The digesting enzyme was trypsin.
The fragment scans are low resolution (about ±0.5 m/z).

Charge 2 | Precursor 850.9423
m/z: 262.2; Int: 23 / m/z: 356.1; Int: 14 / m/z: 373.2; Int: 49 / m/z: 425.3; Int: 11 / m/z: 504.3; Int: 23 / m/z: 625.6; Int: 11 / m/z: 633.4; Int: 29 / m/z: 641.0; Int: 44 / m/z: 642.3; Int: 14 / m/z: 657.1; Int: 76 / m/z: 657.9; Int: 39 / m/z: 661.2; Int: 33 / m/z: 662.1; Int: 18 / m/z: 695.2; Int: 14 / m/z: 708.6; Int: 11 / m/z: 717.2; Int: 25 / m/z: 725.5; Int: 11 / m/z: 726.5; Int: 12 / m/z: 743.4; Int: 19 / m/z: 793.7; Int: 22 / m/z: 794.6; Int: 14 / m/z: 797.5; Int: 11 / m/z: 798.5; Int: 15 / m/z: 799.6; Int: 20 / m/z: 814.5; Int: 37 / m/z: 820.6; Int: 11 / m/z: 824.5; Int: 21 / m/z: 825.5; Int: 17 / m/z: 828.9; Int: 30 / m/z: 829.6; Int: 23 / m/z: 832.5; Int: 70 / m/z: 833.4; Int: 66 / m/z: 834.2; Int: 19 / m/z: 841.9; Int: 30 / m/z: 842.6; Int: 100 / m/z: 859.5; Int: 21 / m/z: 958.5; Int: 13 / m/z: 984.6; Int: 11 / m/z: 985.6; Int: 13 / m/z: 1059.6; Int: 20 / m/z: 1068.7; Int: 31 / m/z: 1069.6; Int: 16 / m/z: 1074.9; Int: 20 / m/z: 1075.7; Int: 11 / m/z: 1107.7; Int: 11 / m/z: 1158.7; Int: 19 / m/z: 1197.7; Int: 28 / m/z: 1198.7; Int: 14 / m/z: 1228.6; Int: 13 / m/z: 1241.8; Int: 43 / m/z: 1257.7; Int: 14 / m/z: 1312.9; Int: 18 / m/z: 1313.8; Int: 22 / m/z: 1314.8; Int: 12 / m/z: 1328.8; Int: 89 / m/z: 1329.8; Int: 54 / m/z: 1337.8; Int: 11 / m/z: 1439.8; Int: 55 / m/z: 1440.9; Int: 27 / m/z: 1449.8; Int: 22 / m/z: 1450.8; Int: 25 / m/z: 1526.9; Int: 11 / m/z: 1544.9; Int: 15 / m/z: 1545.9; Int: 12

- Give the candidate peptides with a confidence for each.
  RTDAVVTVPEELESR
ID confidence: high

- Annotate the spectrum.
  y2 262.2, b3-NH3 356.1, b3 373.2, y4 504.3, y5 633.4, b7-H2O 725.5, b7-NH3 726.5, b7 743.4, b8-H2O 824.5, precursor-H2O++ 841.9, y7 859.5, y8 958.5, y9 1059.6, b10 1068.7, b10 iso1 1069.6, y10 1158.7, b11 1197.7, b11 iso1 1198.7, y11 1257.7, y12 1328.8, y12 iso1 1329.8, b13 1439.8, b13 iso1 1440.9, b14 1526.9, y14 1544.9, y14 iso1 1545.9

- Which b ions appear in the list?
  b3, b7, b10, b11, b13 and b14.